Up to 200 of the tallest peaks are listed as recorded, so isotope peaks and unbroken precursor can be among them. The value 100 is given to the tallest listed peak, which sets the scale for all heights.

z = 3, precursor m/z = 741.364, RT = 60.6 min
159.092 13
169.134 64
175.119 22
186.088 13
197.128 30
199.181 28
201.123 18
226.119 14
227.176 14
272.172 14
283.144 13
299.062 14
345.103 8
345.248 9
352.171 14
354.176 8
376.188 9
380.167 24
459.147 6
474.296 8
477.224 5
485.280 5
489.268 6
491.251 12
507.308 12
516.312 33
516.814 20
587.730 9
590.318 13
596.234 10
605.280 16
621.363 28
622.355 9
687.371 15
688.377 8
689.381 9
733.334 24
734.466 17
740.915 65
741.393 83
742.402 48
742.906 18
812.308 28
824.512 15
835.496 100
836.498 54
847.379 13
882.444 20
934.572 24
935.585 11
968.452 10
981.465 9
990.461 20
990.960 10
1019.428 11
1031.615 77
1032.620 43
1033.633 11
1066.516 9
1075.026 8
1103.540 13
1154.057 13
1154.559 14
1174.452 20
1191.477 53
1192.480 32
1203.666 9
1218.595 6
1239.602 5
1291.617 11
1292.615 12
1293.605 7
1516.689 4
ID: ANGHPQQNGDGDPVTLFEVVK (secure, 99%)
Mods: none
Intensity explained: 58%
Bonds covered: 13 of 20
Order taken from the database: A1-N2, G3-H4, G9-D10, G11-D12, T15-L16, V19-K21
Fragment matches: 169.134 (int. PV-CO) | 186.088 (b_2) | 197.128 (int. PV) | 201.123 (int. VT) | 226.119 (int. PQ) | 345.103 (int. GDGD) | 345.248 (y_3) | 352.171 (a_4) | 354.176 (int. PQQ) | 376.188 (int. FEV) | 380.167 (b_4) | 474.296 (y_4) | 477.224 (b_5) | 489.268 (int. LFEV) | 491.251 (int. TLFE) | 507.308 (y_9-H2O++) | 516.312 (y_9++) | 516.814 (y_9++ isotope) | 587.730 (b_12-NH3++) | 596.234 (b_12++) | 605.280 (b_6) | 621.363 (y_5) | 687.371 (int. PVTLFE) | 688.377 (int. PVTLFE isotope) | 733.334 (b_7) | 835.496 (y_7) | 836.498 (y_7 isotope) | 847.379 (b_8) | 934.572 (y_8) | 1019.428 (b_10) | 1031.615 (y_9) | 1032.620 (y_9 isotope) | 1033.633 (y_9 2nd isotope) | 1174.452 (b_12-NH3) | 1191.477 (b_12) | 1192.480 (b_12 isotope) | 1203.666 (y_11)

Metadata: The specimen is from Mus musculus. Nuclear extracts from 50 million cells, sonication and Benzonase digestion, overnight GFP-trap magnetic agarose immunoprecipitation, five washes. Conditions of this sample: material: nuclear extract; extract: GFP-trap immunoprecipitate. Protein cleavage by trypsin. Measured on Q Exactive HF-X (HCD).